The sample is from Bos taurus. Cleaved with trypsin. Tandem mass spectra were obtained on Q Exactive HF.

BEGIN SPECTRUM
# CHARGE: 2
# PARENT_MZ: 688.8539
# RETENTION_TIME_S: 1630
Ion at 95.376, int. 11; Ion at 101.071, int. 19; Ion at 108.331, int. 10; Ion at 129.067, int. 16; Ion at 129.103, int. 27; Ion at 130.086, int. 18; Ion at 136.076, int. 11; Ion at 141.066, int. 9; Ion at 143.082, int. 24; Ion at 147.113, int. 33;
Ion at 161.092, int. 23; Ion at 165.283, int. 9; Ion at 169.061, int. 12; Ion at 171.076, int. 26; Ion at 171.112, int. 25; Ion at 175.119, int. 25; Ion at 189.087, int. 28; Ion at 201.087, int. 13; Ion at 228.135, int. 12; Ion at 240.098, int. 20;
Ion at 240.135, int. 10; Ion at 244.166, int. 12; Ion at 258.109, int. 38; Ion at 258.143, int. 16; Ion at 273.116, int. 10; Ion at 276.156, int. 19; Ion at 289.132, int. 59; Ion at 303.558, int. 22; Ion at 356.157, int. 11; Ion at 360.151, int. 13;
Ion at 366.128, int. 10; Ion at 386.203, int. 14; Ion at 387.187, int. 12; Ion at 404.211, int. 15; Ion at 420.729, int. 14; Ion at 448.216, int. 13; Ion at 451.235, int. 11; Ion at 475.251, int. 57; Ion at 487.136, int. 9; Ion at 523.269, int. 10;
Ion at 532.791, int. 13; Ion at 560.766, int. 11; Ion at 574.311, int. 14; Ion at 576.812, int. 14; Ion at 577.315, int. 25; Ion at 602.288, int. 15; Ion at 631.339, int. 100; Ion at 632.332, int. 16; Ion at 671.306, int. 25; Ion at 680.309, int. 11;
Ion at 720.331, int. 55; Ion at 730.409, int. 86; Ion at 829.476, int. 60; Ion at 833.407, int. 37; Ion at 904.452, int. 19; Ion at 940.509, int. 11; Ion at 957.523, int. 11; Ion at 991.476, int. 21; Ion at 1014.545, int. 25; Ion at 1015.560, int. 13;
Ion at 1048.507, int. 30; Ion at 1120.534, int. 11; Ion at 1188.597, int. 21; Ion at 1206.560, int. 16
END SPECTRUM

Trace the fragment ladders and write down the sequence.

The neutral mass of the precursor (m/z 688.8539, 2+) is 1375.693 Da.

y series (read from the C-terminus; start 19.018, water plus a proton):
y1 147.113: +128.095 = K
y2 276.156: +129.043 = E
y3 404.211: +128.055 = Q
y4 475.251: +71.040 = A
y5 574.311: +99.060 = V
y6 631.339: +57.028 = G
y7 730.409: +99.070 = V
y8 829.476: +99.067 = V
y9 957.523: +128.047 = Q
y10 1014.545: +57.022 = G
Last y ion to whole peptide (MH+): 362.16 = an unread stretch

Sequence with mass gaps: [362.16]GQVVGVAQEK.

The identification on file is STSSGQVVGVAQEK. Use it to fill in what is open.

362.16 Da is STSS, whose residues add up to 362.144.
Peptide mass: 1375.694 Da (calculated).

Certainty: almost certain
Ions assigned:
mz,ion
101.071,imm. Q
129.103,y1-H2O
130.086,y1-NH3
147.113,y1
161.092,a2
171.076,b2-H2O
171.112,int VA
189.087,b2
228.135,int QV
258.109,b3-H2O
258.143,y2-H2O
276.156,y2
360.151,int SSGQ
386.203,y3-H2O
387.187,y3-NH3
404.211,y3
475.251,y4
574.311,y5
631.339,y6
730.409,y7
829.476,y8
940.509,y9-NH3
957.523,y9
1014.545,y10